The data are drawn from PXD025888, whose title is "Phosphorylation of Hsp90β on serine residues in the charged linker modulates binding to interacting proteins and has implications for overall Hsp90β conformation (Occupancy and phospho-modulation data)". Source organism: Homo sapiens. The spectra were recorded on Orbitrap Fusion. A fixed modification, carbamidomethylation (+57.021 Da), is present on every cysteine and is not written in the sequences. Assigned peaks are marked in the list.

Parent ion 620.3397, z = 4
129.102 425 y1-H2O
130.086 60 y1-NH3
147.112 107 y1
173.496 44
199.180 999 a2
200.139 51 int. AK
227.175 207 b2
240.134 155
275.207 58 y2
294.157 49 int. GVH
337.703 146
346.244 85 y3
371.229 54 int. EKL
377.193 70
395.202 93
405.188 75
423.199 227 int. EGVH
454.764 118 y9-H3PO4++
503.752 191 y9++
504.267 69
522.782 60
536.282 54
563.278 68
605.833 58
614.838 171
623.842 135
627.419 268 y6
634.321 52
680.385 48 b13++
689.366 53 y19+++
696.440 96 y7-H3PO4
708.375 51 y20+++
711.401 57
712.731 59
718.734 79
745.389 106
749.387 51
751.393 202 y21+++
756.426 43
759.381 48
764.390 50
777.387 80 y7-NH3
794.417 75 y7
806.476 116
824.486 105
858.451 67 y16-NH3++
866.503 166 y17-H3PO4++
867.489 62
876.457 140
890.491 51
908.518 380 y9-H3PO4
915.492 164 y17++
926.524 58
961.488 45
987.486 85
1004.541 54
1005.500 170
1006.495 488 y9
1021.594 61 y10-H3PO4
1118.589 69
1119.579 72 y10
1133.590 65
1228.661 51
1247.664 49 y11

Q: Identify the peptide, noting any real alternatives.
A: LIEGVHPGSLVEKLPDS[Phospho]PALAKK - high, 99%

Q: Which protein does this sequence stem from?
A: Stromal interaction molecule 1 (STIM1, Q13586), residues 559 to 581.

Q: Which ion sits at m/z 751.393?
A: You are looking at y21+++ at m/z 751.393, which corresponds to the last 21 residues (EGVHPGSLVEKLPDSPALAKK), charge 3+.

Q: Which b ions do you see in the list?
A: b2 and b13.

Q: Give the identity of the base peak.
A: m/z 199.180 corresponds to a2, i.e. the first 2 residues (LI), charge 1+, minus CO.